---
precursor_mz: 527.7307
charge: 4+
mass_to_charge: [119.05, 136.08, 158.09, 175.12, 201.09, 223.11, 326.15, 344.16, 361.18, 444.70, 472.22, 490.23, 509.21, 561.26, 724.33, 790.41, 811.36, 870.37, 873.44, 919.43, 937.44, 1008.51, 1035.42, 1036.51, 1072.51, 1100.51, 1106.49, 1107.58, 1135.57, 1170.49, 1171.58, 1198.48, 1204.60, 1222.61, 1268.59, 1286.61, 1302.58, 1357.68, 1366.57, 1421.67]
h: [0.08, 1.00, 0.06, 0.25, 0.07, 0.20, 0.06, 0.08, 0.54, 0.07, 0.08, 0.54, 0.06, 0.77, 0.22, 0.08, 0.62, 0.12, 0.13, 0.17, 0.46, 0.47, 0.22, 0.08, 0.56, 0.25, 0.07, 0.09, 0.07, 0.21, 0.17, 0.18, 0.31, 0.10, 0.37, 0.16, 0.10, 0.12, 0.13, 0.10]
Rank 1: RS[Phospho]SRPHSM[Oxidation]YVSYAEGER
Reliability: 45%
Not ruled out: RSS[Phospho]RPHSM[Oxidation]YVSYAEGER, probability 40%; RSSRPHS[Phospho]M[Oxidation]YVSYAEGER, probability 10%
From protein: Uncharacterized protein (A0A913XQA7)
Position in protein: 2652-2668
Protein's organism: Exaiptasia diaphana
Assigned peaks under the best match: Y immonium at 136.08; y1-NH3 at 158.09; y1 at 175.12; int. AE at 201.09; y3-NH3 at 344.16; y3 at 361.18; b7²⁺ at 444.70; y4-H2O at 472.22; y4 at 490.23; b8-H2O²⁺ at 509.21; y5 at 561.26; y6 at 724.33; b7-H3PO4 at 790.41; y7 at 811.36; b7-H2O at 870.37; b8-H3PO4 at 937.44; b8 at 1035.42; b9-H3PO4 at 1100.51; a9 at 1170.49; b9 at 1198.48; b11-H3PO4 at 1286.61; b11-H2O at 1366.57

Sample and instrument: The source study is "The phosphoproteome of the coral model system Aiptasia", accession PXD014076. The biological source of the sample is Exaiptasia diaphana. Digestion was done with trypsin. Fragment peaks have been charge-reduced to 1+ wherever their charge could be determined.